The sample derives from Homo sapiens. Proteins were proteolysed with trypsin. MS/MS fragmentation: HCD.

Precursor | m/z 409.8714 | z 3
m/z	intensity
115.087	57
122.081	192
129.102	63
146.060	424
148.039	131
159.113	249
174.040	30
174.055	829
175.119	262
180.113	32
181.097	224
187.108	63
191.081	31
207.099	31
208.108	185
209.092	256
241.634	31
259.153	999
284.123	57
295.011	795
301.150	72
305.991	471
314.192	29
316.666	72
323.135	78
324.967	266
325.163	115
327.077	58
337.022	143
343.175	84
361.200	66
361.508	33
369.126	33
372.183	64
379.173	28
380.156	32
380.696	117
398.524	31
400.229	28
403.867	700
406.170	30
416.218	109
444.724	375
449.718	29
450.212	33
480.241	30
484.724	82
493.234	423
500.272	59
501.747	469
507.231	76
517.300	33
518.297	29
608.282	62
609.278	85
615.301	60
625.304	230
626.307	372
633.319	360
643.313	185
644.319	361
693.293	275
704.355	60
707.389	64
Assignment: QPNGAQDWRR
Reliability: firm
Molecular formula: C51H78N20O16; Theoretical neutral mass: 1226.5905 Da; Precursor error: +1.5 ppm; Share of listed intensity explained: 41%; Backbone bonds with an ion: 7 of 9; From protein: Proline and serine-rich protein 2 (PROSER2, Q86WR7); Position in protein: 388-397; Species: Homo sapiens; Precursor neutral mass: 1226.592 Da
Annotated peaks:
115.087	57	none
122.081	192	none
129.102	63	none
146.060	424	none
148.039	131	none
159.113	249	none
174.040	30	none
174.055	829	none
175.119	262	y1
180.113	32	none
181.097	224	none
187.108	63	none
191.081	31	none
207.099	31	none
208.108	185	b2-H2O
209.092	256	b2-NH3
241.634	31	none
259.153	999	y3++
284.123	57	none
295.011	795	none
301.150	72	none
305.991	471	none
314.192	29	y2-NH3
316.666	72	y4++
323.135	78	b3-NH3
324.967	266	none
325.163	115	none
327.077	58	none
337.022	143	none
343.175	84	none
361.200	66	none
361.508	33	none
369.126	33	none
372.183	64	y5-NH3++
379.173	28	b4-H2O
380.156	32	b4-NH3
380.696	117	y5++
398.524	31	none
400.229	28	none
403.867	700	precursor-H2O+++
406.170	30	none
416.218	109	y6++
444.724	375	y7++
449.718	29	none
450.212	33	b5-H2O
480.241	30	none
484.724	82	none
493.234	423	y8-NH3++
500.272	59	y3-NH3
501.747	469	y8++
507.231	76	none
517.300	33	y3
518.297	29	none
608.282	62	none
609.278	85	none
615.301	60	y4-NH3
625.304	230	none
626.307	372	none
633.319	360	none
643.313	185	none
644.319	361	none
693.293	275	b7-H2O
704.355	60	none
707.389	64	none